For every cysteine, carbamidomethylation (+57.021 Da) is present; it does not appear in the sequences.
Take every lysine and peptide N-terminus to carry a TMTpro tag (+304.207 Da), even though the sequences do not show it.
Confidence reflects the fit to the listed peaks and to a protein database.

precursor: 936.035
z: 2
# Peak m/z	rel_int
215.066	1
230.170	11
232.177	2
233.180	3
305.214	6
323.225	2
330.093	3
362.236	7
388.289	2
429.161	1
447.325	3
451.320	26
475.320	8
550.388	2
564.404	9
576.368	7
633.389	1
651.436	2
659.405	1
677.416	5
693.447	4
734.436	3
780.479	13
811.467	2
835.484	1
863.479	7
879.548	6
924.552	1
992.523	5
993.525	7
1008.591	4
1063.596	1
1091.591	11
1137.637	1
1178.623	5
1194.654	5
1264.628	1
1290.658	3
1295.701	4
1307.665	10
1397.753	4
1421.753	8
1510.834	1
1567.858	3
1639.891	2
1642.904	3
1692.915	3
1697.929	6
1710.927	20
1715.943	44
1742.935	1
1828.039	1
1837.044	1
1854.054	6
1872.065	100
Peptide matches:
* GLTTGEEVSEIK (prob. 0.99)
Mods: only the fixed ones | Theoretical neutral mass: 1870.0545 Da | Share of listed intensity explained: 38% | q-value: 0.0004 | From protein: Probable 2-oxoglutarate dehydrogenase E1 component DHKTD1, mitochondrial (LOC103051773, A0A9F2RDW5) | Neutral mass: 1870.055 Da | Order taken from the database: none
Peak identities:
- whole tag, 305.214
- b1, 362.236
- a2, 447.325
- y1, 451.320
- b2, 475.320
- y2, 564.404
- b3, 576.368
- b4-H2O, 659.405
- b4, 677.416
- y3, 693.447
- b5, 734.436
- y4, 780.479
- a6, 835.484
- b6, 863.479
- y5, 879.548
- b7, 992.523
- y6, 1008.591
- a8, 1063.596
- b8, 1091.591
- y7, 1137.637
- b9, 1178.623
- y8, 1194.654
- y9, 1295.701
- b10, 1307.665

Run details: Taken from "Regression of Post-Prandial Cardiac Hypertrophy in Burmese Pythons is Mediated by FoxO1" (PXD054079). Species: Python bivittatus. Cleaved with trypsin. The mass spectrometer used for acquisition was Q Exactive HF-X. These are deconvoluted peaks, so an ion of higher charge, the precursor included, can appear at its 1+ m/z.